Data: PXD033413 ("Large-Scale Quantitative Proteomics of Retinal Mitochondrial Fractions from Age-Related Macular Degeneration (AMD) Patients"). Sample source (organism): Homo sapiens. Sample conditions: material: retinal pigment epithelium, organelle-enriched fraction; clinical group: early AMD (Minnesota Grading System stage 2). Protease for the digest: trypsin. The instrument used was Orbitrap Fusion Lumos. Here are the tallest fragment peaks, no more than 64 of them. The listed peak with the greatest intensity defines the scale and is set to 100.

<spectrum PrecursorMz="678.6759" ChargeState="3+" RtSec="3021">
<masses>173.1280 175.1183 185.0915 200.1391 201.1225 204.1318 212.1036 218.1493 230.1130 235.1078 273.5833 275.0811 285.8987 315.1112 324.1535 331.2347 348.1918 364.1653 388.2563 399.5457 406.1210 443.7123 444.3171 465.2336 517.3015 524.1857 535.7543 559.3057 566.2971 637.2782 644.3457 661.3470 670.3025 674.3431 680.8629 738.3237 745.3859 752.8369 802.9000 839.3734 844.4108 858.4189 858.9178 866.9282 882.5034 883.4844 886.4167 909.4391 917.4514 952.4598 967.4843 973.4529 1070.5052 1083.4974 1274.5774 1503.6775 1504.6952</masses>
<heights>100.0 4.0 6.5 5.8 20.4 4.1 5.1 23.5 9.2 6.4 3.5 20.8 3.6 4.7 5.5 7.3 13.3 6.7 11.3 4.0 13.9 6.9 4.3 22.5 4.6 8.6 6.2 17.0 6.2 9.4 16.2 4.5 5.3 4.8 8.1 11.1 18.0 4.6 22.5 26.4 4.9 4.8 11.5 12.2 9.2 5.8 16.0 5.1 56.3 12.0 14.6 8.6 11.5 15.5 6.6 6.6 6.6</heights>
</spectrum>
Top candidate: TVTQDEGIRPSTTMEGLAK
Certainty: 0.99
Elemental formula: C84H144N24O32S
Mass error: -2.0 ppm
Matched intensity: 46%
Bond coverage: 10 of 18
From protein: 3-ketoacyl-CoA thiolase, peroxisomal (ACAA1, P09110)
Location: 241-259
Precursor neutral mass: 2033.006 Da
Termini: one end was not made by the enzyme
Fragment annotation: 173.1280 a2, 185.0915 int(PS), 200.1391 y2-18, 201.1225 b2, 212.1036 int(TQ-18), 218.1493 y2, 230.1130 int(TQ), 331.2347 y3, 388.2563 y4, 517.3015 y5, 680.8629 y13^2, 745.3859 y14^2, 802.9000 y15^2, 844.4108 b8, 858.4189 y16-17^2, 866.9282 y16^2, 917.4514 y17^2